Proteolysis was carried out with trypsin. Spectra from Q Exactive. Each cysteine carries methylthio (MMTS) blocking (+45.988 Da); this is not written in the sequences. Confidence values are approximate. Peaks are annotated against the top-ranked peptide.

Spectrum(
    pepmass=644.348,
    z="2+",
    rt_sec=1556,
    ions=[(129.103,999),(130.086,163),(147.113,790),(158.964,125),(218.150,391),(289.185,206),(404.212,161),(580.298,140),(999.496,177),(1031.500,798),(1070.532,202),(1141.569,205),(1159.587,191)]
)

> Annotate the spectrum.
147.11 [y(1) +K], 218.15 [y(2) +A], 289.19 [y(3) +A], 404.21 [y(4) +D], 1031.50 [y(9)], 1159.59 [y(10) +K], 580.30 [y(10)^2], 999.50 [b(8)], 1070.53 [b(9) +A], 1141.57 [b(10) +A], 129.10 [y(1)-H2O], 130.09 [y(1)-NH3]

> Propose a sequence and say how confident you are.
KKEQQLEDAAK
Match confidence: 0.99

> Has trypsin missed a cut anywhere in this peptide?
n = 2; after K1 and K2.